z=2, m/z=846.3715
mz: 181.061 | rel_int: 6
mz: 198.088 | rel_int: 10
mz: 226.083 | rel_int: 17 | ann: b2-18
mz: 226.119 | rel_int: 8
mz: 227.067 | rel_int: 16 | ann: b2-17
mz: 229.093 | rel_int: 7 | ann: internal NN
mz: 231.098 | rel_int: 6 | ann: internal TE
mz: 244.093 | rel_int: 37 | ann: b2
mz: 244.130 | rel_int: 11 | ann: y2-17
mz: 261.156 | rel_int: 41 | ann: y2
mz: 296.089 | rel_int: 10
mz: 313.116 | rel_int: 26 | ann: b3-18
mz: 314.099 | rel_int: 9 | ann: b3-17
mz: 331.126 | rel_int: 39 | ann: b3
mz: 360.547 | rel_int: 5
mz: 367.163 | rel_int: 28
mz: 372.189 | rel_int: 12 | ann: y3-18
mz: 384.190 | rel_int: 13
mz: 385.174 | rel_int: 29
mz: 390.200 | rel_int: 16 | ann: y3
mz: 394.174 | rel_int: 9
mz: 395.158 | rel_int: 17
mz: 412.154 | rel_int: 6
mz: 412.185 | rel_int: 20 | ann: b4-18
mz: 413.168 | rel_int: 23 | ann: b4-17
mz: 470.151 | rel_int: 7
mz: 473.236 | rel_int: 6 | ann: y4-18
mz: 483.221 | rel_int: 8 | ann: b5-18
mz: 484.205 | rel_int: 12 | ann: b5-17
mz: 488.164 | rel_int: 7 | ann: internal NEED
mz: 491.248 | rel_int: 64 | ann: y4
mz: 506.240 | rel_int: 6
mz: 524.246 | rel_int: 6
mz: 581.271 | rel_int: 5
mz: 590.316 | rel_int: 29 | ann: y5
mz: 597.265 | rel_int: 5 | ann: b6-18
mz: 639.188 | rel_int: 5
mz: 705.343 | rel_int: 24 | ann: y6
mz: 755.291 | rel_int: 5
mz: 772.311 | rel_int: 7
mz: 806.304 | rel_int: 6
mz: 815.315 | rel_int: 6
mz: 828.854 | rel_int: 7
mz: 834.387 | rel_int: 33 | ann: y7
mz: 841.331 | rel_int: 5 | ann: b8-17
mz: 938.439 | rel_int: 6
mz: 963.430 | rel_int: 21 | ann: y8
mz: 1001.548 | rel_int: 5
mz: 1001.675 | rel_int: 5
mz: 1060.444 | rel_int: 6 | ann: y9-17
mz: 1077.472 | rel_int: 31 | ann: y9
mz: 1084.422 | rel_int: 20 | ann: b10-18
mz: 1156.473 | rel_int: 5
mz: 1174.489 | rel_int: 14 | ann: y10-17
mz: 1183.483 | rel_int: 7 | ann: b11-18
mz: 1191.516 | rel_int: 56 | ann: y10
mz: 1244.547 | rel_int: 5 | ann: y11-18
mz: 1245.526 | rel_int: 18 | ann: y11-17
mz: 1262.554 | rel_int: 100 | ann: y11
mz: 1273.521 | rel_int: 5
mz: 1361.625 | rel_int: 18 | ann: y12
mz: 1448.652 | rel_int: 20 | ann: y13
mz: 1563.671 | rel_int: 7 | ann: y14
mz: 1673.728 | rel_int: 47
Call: QDSVANNEEDVTENK
Probability: 99%
Mods: none; Calculated monoisotopic mass: 1690.7282 Da; Explained intensity: 74%; Species: Saccharomyces cerevisiae; Residues the ladder does not order: N14-K15

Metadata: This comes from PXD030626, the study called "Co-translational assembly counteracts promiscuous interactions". The specimen is from Saccharomyces cerevisiae. Experimental condition: material: affinity pull-down eluate. The digesting enzyme was trypsin. MS used: Orbitrap Fusion Lumos. The peak lists were processed by MaxQuant, which moves fragments of known charge to their 1+ m/z.